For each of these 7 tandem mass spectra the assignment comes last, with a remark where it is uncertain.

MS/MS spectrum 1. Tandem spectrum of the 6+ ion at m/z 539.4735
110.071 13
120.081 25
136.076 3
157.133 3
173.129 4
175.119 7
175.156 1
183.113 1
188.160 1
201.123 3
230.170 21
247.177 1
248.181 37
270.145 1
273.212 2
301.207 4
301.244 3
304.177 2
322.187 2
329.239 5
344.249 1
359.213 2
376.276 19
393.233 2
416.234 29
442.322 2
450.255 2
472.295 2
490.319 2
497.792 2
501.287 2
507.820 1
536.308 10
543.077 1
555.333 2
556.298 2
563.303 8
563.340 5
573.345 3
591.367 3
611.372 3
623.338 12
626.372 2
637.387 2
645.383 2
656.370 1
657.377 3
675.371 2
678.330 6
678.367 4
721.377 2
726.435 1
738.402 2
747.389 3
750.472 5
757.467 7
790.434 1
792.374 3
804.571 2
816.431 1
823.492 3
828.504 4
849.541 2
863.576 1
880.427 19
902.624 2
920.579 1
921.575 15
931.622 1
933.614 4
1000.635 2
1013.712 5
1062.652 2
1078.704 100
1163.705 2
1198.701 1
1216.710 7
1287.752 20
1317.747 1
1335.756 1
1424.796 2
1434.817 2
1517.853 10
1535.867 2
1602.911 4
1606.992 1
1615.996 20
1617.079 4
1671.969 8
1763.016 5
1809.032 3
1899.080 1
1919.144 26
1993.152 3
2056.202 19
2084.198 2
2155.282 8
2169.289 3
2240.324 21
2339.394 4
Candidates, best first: {"[TMT6plex]-K[TMT6plex]LYHSEAFTVNFGDTEEAK[TMT6plex]K[TMT6plex] at M+1": 0.98}
Mods: a TMT 6/10/11-plex tag on the N-terminus, a TMT 6/10/11-plex tag on K1, a TMT 6/10/11-plex tag on K19 and a TMT 6/10/11-plex tag on K20 | Molecular formula: C136[13C]16H236N30[15N]4O42 | Calculated monoisotopic mass: 3229.7795 Da
Fragment matches: 110.071: immonium H | 120.081: immonium F | 136.076: immonium Y | 230.170: cleaved tag | 376.276: y1+ | 536.308: precursor-H2O^6 | 573.345: y6-H2O++ | 804.571: y3+ | 863.576: b3+ | 933.614: y4+ | 1000.635: b4+ | 1062.652: y5+ | 1163.705: y6+ | 1198.701: b6-H2O+ | 1216.710: b6+ | 1287.752: b7+ | 1317.747: y8-H2O+ | 1335.756: y8+ | 1434.817: b8+ | 1517.853: b9-H2O+ | 1535.867: b9+

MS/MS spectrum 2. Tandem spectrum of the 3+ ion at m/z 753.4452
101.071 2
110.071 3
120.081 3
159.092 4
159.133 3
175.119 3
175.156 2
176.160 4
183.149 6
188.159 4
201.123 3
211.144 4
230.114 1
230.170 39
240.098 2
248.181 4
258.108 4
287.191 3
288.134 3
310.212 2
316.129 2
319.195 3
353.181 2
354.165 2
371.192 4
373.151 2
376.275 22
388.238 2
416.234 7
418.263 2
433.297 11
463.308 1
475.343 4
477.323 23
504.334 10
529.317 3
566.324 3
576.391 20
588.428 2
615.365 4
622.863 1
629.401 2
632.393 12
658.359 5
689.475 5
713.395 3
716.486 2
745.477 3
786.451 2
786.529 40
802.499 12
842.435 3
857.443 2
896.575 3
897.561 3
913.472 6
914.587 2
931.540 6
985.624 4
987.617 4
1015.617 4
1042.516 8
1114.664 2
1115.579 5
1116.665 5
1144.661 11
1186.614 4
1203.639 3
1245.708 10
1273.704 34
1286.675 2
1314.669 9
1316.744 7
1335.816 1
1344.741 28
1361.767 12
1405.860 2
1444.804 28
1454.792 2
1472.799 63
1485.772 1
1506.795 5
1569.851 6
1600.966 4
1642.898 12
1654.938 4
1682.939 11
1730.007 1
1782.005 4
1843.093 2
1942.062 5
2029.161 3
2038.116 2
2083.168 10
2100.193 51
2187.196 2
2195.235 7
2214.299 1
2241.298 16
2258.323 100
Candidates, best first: {"[TMT6plex]-GELEK[TMT6plex]EEAQPIVTK[TMT6plex]": 0.99}
Mods: a TMT 6/10/11-plex tag on the N-terminus, a TMT 6/10/11-plex tag on K5 and a TMT 6/10/11-plex tag on K14 | Molecular formula: C92[13C]12H175N20[15N]3O31 | Calculated monoisotopic mass: 2257.3138 Da
Fragment matches: 101.071: immonium Q | 230.170: cleaved tag | 287.191: b1+ | 310.212: internal PIV | 376.275: y1+ | 388.238: a2+ | 416.234: b2+ | 477.323: y2+ | 529.317: b3+ | 576.391: y3+ | 658.359: b4+ | 689.475: y4+ | 786.529: y5+ | 896.575: y6-H2O+ | 897.561: y6-NH3+ | 914.587: y6+ | 985.624: y7+ | 987.617: a5+ | 1015.617: b5+ | 1114.664: y8+ | 1116.665: a6+ | 1144.661: b6+ | 1245.708: a7+ | 1273.704: b7+ | 1316.744: a8+ | 1344.741: b8+ | 1444.804: a9+ | 1454.792: b9-H2O+ | 1472.799: b9+ | 1569.851: b10+ | 1600.966: y10+ | 1654.938: a11+ | 1682.939: b11+ | 1730.007: y11+ | 1782.005: b12+ | 1843.093: y12+ | 2258.323: precursor+

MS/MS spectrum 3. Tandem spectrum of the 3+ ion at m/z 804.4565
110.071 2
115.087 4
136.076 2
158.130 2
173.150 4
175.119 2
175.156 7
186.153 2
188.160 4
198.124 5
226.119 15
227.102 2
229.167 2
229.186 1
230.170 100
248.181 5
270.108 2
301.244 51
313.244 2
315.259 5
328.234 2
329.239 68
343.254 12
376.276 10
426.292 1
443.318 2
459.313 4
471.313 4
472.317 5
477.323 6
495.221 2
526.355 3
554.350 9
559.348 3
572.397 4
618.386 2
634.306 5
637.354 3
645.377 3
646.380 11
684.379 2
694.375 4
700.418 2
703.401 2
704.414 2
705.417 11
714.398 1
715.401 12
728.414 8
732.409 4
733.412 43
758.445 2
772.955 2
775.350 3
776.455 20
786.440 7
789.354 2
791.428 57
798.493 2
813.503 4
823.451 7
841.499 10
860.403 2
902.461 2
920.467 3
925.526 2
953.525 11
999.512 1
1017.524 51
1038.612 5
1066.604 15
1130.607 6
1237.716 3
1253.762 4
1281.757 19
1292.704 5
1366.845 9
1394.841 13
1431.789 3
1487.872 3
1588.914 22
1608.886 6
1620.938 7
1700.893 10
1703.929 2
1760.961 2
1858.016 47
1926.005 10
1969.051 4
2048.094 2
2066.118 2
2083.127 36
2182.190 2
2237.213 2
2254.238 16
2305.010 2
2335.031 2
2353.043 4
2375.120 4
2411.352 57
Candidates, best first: {"[TMT6plex]-VPQPGN[Deamidated]TK[TMT6plex]IPEPGC[Carbamidomethyl]TK[TMT6plex]": 0.98}
Mods: a TMT 6/10/11-plex tag on the N-terminus, deamidation on N6, a TMT 6/10/11-plex tag on K8, carbamidomethylation on C14 and a TMT 6/10/11-plex tag on K16 | Molecular formula: C98[13C]12H182N23[15N]3O31S | Calculated monoisotopic mass: 2410.3499 Da
Fragment matches: 198.124: internal PQ-CO | 226.119: internal PQ | 227.102: internal PE | 230.170: cleaved tag | 270.108: internal PGN[Deamidated] | 301.244: a1+ | 329.239: b1+ | 376.276: y1+ | 426.292: b2+ | 459.313: y2-H2O+ | 477.323: y2+ | 495.221: internal PQPGN[Deamidated] | 526.355: a3+ | 554.350: b3+ | 572.397: internal TK[TMT6plex]I | 637.354: y3+ | 694.375: y4+ | 728.414: internal PGN[Deamidated]TK[TMT6plex] | 786.440: y10-NH3++ | 791.428: y5+ | 823.451: b6+ | 841.499: internal PGN[Deamidated]TK[TMT6plex]I | 902.461: y6-H2O+ | 920.467: y6+ | 999.512: y7-H2O+ | 1017.524: y7+ | 1130.607: y8+ | 1253.762: a8+ | 1281.757: b8+ | 1366.845: a9+ | 1394.841: b9+ | 1487.872: y9+ | 1588.914: y10+ | 1620.938: b11+ | 1703.929: y11+ | 1760.961: y12+ | 1858.016: y13+ | 1969.051: y14-NH3+ | 2083.127: y15+ | 2411.352: precursor+

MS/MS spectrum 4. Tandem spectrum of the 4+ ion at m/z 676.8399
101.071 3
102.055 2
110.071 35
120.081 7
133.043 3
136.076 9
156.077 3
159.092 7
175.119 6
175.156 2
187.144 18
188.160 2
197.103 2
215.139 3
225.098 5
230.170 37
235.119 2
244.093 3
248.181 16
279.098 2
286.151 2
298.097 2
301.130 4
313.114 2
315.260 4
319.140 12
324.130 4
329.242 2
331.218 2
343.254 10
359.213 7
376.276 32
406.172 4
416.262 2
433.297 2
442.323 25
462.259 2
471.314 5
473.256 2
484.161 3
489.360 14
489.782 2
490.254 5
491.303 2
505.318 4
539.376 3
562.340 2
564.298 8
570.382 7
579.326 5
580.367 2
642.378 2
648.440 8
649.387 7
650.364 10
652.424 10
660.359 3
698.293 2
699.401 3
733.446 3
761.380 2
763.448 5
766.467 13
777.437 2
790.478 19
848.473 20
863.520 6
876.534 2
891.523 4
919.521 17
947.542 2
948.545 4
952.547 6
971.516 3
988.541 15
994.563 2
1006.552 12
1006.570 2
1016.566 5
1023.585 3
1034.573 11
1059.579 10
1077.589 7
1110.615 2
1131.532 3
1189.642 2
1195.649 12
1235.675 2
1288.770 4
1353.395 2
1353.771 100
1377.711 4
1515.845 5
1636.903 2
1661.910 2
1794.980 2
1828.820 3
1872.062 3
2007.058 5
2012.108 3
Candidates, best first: {"TIADHC[Carbamidomethyl]PDSAC[Carbamidomethyl]K[TMT6plex]QDLLAYLQR": 0.98}
Mods: carbamidomethylation on C6, carbamidomethylation on C11 and a TMT 6/10/11-plex tag on K12 | Molecular formula: C112[13C]4H187N32[15N]O37S2 | Calculated monoisotopic mass: 2703.3312 Da
Fragment matches: 101.071: immonium Q | 110.071: immonium H | 133.043: immonium C(cam) | 136.076: immonium Y | 175.119: y1+ | 187.144: a2+ | 215.139: b2+ | 230.170: cleaved tag | 286.151: y2-NH3+ | 416.262: y3+ | 579.326: y4+ | 650.364: y5+ | 698.293: b6+ | 763.448: y6+ | 876.534: y7+ | 1636.903: y11+ | 1794.980: y13+ | 1828.820: b14+ | 2007.058: y15+

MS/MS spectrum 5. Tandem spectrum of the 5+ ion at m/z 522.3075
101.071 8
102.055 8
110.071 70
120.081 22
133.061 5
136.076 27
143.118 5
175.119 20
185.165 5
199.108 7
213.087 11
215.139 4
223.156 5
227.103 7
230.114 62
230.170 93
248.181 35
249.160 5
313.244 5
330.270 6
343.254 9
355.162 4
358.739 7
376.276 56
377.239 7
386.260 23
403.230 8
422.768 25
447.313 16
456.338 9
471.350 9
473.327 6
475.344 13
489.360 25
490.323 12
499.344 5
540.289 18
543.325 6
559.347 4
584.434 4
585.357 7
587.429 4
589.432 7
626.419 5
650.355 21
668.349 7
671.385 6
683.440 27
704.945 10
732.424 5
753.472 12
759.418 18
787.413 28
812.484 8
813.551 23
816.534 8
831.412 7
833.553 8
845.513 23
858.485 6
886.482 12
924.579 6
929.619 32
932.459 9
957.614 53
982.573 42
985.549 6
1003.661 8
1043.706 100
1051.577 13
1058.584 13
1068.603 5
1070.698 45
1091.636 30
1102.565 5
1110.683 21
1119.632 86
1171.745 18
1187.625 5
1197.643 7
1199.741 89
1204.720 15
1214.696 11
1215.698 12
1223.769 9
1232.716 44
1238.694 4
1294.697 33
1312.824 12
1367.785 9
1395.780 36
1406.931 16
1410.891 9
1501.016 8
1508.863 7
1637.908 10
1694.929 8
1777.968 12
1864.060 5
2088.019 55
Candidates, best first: {"[TMT6plex]-K[TMT6plex]EQLLELPEQQEGHLK[TMT6plex] at M+1": 0.99}
Mods: a TMT 6/10/11-plex tag on the N-terminus, a TMT 6/10/11-plex tag on K1 and a TMT 6/10/11-plex tag on K16 | Molecular formula: C108[13C]12H199N26[15N]3O34 | Calculated monoisotopic mass: 2605.5048 Da
Fragment matches: 101.071: immonium Q | 102.055: immonium E | 110.071: immonium H | 230.170: cleaved tag | 355.162: internal PEQ | 358.739: b2++ | 376.276: y1+ | 422.768: b3++ | 471.350: y2-H2O+ | 489.360: y2+ | 587.429: b1+ | 626.419: y3+ | 683.440: y4+ | 812.484: y5+ | 816.534: a3+ | 929.619: a4+ | 957.614: b4+ | 1051.577: y7-NH3+ | 1068.603: y7+ | 1070.698: b5+ | 1171.745: a6+ | 1197.643: y8+ | 1199.741: b6+ | 1294.697: y9+ | 1312.824: b7+

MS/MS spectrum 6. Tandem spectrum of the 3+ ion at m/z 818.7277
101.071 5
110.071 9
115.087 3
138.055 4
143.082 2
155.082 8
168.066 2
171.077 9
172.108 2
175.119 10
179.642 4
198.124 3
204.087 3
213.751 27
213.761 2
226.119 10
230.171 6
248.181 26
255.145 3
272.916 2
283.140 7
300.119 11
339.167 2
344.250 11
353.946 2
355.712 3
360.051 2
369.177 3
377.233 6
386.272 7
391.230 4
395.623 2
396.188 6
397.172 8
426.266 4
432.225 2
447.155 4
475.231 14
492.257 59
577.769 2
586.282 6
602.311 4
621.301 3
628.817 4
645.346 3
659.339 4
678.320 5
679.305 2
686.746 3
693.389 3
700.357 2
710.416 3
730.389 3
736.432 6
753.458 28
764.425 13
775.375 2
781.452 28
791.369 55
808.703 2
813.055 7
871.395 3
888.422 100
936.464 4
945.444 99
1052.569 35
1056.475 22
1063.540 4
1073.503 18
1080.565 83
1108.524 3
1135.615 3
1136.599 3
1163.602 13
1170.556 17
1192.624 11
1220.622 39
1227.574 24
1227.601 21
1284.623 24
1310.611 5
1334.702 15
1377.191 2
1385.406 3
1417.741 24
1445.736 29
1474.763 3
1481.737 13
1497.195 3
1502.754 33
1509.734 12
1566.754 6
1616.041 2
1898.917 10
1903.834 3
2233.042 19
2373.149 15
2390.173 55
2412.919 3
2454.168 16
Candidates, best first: {"[TMT6plex]-RGPP[Oxidation]GAP[Oxidation]GEM[Oxidation]GPQGPP[Oxidation]GEP[Oxidation]GFR": 0.70}
Fragment matches: 101.071: immonium Q | 143.082: internal P[Oxidation]G-CO | 155.082: internal GP | 171.077: internal P[Oxidation]G | 175.119: y1+ | 198.124: internal PQ-CO | 226.119: internal PQ | 230.171: cleaved tag | 283.140: internal GPQ | 300.119: internal P[Oxidation]GE | 339.167: internal PP[Oxidation]GA | 355.712: b5++ | 386.272: b1+ | 391.230: b6++ | 396.188: y7++ | 397.172: internal PP[Oxidation]GE | 426.266: b2-NH3+ | 447.155: internal P[Oxidation]GEM[Oxidation] | 475.231: y4-NH3+ | 492.257: y4+ | 621.301: y5+ | 678.320: y6+ | 693.389: b5-NH3+ | 710.416: b5+ | 753.458: a6+ | 764.425: b6-NH3+ | 775.375: b14-NH3++ | 781.452: b6+ | 791.369: y7+ | 813.055: precursor-NH3+++ | 871.395: y8-NH3+ | 888.422: y8+ | 945.444: y9+ | 1052.569: a9+ | 1056.475: y10-NH3+ | 1063.540: b9-NH3+ | 1073.503: y10+ | 1080.565: b9+ | 1163.602: b10-CH4SO+ | 1170.556: y11+ | 1220.622: b11-CH4SO+ | 1227.574: y12+ | 1227.601: b10+ | 1284.623: b11+ | 1310.611: y13-CH4SO+ | 1445.736: b13-CH4SO+ | 1481.737: a13+ | 1502.754: b14-CH4SO+ | 1509.734: b13+ | 1566.754: b14+ | 1898.917: b18-CH4SO+ | 2454.168: precursor+

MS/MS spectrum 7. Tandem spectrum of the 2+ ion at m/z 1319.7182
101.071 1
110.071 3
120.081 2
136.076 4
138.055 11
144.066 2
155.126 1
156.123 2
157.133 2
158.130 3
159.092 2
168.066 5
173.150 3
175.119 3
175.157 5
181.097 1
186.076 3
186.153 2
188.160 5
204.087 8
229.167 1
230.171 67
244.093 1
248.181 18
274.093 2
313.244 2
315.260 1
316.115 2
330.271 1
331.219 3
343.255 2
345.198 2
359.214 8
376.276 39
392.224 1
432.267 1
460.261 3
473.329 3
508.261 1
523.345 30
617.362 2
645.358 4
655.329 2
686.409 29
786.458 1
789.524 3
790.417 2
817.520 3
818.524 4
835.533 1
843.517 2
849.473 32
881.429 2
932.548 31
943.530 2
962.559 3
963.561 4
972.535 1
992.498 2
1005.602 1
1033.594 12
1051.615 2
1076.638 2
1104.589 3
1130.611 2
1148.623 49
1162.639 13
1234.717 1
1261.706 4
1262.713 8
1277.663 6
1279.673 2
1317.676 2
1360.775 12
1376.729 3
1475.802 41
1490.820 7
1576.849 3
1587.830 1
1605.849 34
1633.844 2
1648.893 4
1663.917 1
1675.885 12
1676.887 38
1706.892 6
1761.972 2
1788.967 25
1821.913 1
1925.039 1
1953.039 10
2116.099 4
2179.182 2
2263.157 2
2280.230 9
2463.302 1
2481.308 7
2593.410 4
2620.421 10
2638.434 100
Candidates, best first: {"[TMT6plex]-ETK[TMT6plex]DTDIVDEAIYYFK[TMT6plex] at M+1": 0.99}
Mods: a TMT 6/10/11-plex tag on the N-terminus, a TMT 6/10/11-plex tag on K3 and a TMT 6/10/11-plex tag on K16 | Molecular formula: C113[13C]12H192N21[15N]3O37 | Calculated monoisotopic mass: 2636.4194 Da
Fragment matches: 120.081: immonium F | 136.076: immonium Y | 230.171: cleaved tag | 316.115: internal DEA | 331.219: a1+ | 359.214: b1+ | 376.276: y1+ | 432.267: a2+ | 460.261: b2+ | 523.345: y2+ | 686.409: y3+ | 789.524: a3+ | 817.520: b3+ | 818.524: b3+ M+1 | 849.473: y4+ | 932.548: b4+ | 962.559: y5+ | 963.561: y5+ M+1 | 1005.602: a5+ | 1033.594: b5+ | 1130.611: b6-H2O+ | 1148.623: b6+ | 1162.639: y7+ | 1261.706: b7+ | 1262.713: b7+ M+1 | 1277.663: y8+ | 1360.775: b8+ | 1376.729: y9+ | 1475.802: b9+ | 1587.830: b10-NH3+ | 1675.885: b11+ | 1676.887: b11+ M+1 | 1788.967: b12+

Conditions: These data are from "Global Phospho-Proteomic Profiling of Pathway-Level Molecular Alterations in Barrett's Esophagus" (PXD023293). Sample species: Homo sapiens. Proteolysis: trypsin. Instrument = Q Exactive HF-X. Where isotope peaks gave a fragment's charge, it was converted to its singly charged m/z.